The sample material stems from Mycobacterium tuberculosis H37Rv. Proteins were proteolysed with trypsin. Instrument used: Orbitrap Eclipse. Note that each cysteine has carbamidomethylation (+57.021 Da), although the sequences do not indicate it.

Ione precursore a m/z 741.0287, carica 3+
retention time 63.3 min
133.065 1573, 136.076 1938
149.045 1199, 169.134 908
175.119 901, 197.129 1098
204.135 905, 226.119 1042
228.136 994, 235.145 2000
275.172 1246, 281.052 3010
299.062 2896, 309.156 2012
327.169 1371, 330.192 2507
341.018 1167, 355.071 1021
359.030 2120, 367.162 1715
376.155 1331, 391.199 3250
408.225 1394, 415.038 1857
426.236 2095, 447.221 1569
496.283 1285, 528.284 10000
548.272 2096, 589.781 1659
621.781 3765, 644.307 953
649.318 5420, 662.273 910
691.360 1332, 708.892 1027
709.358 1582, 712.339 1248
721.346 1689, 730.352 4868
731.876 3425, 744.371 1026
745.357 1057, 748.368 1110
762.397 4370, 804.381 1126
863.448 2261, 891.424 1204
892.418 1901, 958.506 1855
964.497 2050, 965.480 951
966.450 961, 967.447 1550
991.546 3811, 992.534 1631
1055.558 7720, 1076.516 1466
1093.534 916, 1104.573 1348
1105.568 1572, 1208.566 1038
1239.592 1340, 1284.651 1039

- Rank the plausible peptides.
  YVQVNGTPGPDETTLTTGDAGK
Conf.: secure, 99%

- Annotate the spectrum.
  649.318  y7
730.352  y15++
762.397  y8
391.199  b3
863.448  y9
548.272  y6
964.497  y10
235.145  a2
136.076  imm Y
367.162  internal-PGPD
721.346  y15-H2O++
447.221  y5
1076.516  y11-NH3
275.172  y3
745.357  b7-NH3
1208.566  y12
744.371  b7-H2O
644.307  b6-NH3
1093.534  y11
204.135  y2
Probably co-isolated: VPAGTPPITPEM[+15.9949]VR (2+, m/z 740.90): y1 175.119, b2 197.129, b5 426.236, y6 748.368, y8 958.506, y9 1055.558